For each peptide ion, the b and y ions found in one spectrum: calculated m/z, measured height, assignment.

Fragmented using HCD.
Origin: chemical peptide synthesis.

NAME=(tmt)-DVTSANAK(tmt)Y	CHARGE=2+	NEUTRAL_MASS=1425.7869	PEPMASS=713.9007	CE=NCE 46
# mz,Int.,label
182.081,10,y1
345.197,999,b1
444.266,270,b2
539.339,110,y2
545.313,230,b3
610.376,70,y3
632.345,240,b4
703.382,120,b5
724.419,30,y4
795.456,20,y5
817.425,170,b6
882.488,20,y6
888.462,40,b7
983.536,20,y7

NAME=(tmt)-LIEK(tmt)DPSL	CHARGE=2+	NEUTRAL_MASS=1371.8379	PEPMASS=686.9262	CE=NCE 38
# mz,Int.,label
316.187,20,y3
343.254,110,b1
456.338,60,b2
471.823,30,b4++
529.337,999,b5++
577.863,10,b6++
585.381,50,b3
621.379,50,b7++
788.472,30,y5
917.514,30,y6
1030.598,40,y7
1057.666,20,b5

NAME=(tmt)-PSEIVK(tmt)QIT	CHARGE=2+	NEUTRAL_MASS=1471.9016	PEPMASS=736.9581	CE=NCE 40
# mz,Int.,label
120.066,24,y1
327.223,24,b1
414.255,205,b2
543.298,999,b3
556.858,590,b6++
620.887,975,b7++
656.382,759,b4
677.429,217,b8++
718.466,349,y4
755.450,530,b5
817.534,193,y5
930.619,120,y6
1059.661,48,y7
1146.693,60,y8

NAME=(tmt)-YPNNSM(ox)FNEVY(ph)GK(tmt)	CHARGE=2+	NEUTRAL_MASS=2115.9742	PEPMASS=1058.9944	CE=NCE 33
# mz,Int.,label
376.276,130,y1
393.234,999,b1
433.297,220,y2
490.286,30,b2
604.329,80,b3
676.327,250,y3
718.372,90,b4
775.395,140,y4
805.404,70,b5
862.881,200,y12++
904.438,30,y5
952.440,30,b6
1018.481,649,y6
1099.508,20,b7
1165.549,80,y7
1213.551,20,b8
1312.585,20,y8
1342.594,20,b9
1399.617,20,y9
1441.662,30,b10
1513.660,20,y10
1724.755,80,y12

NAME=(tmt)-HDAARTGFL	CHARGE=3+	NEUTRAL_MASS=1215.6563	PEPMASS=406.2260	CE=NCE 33
# mz,Int.,label
132.102,390,y1
184.118,250,b1++
241.632,380,b2++
277.150,100,b3++
279.170,40,y2
312.669,10,b4++
367.229,320,b1
390.719,150,b5++
441.243,70,b6++
469.754,999,b7++
482.256,280,b2
543.288,539,b8++
553.293,60,b3
593.341,60,y5
624.330,40,b4
664.378,250,y6
735.415,140,y7
850.442,60,y8
938.501,40,b7

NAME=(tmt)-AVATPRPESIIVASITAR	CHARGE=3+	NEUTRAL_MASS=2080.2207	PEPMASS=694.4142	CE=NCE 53
# mz,Int.,label
175.119,879,y1
246.156,170,y2
301.207,959,b1
347.204,120,y3
359.216,70,y7++
400.276,859,b2
413.261,110,b6++
460.288,50,y4
471.313,999,b3
526.309,140,b8++
547.320,120,y5
569.825,210,b9++
572.361,639,b4
618.357,120,y6
626.367,240,b10++
669.413,130,b5
682.909,160,b11++
717.425,110,y7
732.443,70,b12++
830.509,100,y8
943.594,20,y9
1030.625,50,y10
1051.610,40,b8
1138.642,30,b9
1256.721,90,y12

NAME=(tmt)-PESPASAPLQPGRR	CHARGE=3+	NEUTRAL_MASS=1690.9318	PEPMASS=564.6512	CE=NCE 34
# mz,Int.,label
175.119,571,y1
243.151,357,y4++
307.180,143,y5++
412.248,999,y7++
447.767,143,y8++
456.266,214,b2
485.294,785,y4
491.283,71,y9++
543.298,571,b3
575.328,214,y11++
613.353,143,y5
618.844,357,y12++
711.387,285,b5
726.437,71,y6
759.417,357,b13++
798.419,357,b6
823.490,214,y7
869.457,642,b7